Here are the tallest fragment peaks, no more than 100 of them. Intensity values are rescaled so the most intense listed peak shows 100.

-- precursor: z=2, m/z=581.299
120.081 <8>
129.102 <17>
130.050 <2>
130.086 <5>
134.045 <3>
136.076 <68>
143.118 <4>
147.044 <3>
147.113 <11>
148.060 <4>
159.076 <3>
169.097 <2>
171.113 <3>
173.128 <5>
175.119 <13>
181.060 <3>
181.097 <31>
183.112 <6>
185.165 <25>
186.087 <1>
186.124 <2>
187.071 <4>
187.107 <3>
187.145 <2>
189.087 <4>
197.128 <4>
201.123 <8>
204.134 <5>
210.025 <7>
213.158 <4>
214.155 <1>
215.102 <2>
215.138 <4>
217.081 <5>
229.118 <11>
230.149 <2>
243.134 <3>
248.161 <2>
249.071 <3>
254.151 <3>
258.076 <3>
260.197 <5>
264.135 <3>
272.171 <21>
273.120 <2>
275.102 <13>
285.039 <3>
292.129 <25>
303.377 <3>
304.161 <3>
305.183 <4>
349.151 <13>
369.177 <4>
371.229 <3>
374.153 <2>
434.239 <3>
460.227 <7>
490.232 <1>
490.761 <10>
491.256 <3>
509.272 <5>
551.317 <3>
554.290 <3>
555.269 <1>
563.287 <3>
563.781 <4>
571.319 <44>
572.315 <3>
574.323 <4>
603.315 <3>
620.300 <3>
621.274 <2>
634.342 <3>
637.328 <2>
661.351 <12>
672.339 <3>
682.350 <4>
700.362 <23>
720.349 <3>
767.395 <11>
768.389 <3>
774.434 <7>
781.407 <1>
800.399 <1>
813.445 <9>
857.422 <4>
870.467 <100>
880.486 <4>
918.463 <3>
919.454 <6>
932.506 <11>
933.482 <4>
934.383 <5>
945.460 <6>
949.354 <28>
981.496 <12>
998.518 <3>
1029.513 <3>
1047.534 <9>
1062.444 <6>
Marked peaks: imm(Y) (136.08); int(GI-28) (143.12); int(PA) (169.10); int(GI) (171.11); y1 (175.12); int(QG) (186.09); int(VE-28) (201.12); int(IE-28) (215.14); int(VE) (229.12); int(IE) (243.13); a2 (264.14); b2-17 (275.10); b2 (292.13); y2 (304.16); b3 (349.15); y9-18^2 (490.76); y9-17^2 (491.26); y5-17 (554.29); y5 (571.32); y6-18 (682.35); y6 (700.36); y7 (813.45); y8 (870.47); y9-17 (981.50); y9 (998.52)
Candidate: YQGIEPAVER (99%)
Chemical formula: C51H80N14O17
Bonds covered: 7 of 9
Order taken from the database: P6-V8

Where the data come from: Digestion: trypsin. Method used for fragmentation: HCD.